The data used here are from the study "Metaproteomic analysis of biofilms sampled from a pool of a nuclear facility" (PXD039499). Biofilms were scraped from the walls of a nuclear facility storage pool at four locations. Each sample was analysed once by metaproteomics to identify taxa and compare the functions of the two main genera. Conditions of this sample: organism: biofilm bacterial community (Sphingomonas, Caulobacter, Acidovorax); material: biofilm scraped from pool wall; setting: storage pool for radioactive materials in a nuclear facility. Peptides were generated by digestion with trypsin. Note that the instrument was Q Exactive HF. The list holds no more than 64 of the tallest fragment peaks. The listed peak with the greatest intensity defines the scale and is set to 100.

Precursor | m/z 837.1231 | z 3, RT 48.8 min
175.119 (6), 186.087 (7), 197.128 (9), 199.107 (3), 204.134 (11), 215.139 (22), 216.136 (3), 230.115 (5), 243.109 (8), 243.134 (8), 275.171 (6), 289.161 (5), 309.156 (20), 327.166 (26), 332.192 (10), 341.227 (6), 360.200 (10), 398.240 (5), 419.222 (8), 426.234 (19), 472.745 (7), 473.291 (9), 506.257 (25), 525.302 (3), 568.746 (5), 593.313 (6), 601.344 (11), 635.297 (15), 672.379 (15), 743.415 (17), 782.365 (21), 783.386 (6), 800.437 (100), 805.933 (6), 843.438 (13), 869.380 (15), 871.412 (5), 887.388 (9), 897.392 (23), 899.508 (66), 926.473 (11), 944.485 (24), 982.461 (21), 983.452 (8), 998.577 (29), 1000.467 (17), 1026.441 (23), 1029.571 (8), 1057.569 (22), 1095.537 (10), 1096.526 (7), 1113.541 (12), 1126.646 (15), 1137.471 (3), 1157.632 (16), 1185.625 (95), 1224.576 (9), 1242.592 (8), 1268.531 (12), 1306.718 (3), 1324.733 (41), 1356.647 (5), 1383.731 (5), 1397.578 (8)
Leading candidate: IARPEFETLQPTQVVGAAQIANR [0.99]
Mods: none; Molecular formula: C110H181N33O34; Calculated mass: 2508.3449 Da; Precursor mass error: +1.0 ppm; Share of listed intensity explained: 66%; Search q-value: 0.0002; Observed mass: 2508.347 Da
Annotation:
ion	m/z
y1	175.119
int AN	186.087
int TL-H2O	197.128
int PT	199.107
int TL	215.139
int TQ	230.115
y2	289.161
int QPT-H2O	309.156
int QPT	327.166
b3	341.227
y3	360.200
int PTQV	426.234
b8(2+)	472.745
int PTQVV	525.302
b10(2+)	593.313
y5	601.344
y6	672.379
y7	743.415
y8	800.437
b14(2+)	805.933
b7	843.438
y9	899.508
b8-H2O	926.473
b8	944.485
y10	998.577
a9	1029.571
b9	1057.569
y11	1126.646
a10	1157.632
b10	1185.625
y13-H2O	1306.718
y13	1324.733
b12	1383.731
Probable co-eluting peptide: EIETYHNLLEGGQEDFESSGAGK (3+, m/z 837.38): y2 204.134, b2 243.134, y3 275.171, y4 332.192, y5 419.222, y6 506.257, y7 635.297, y8 782.365, b7 887.388, y9 897.392, y10 1026.441, b12 1356.647, y14 1397.578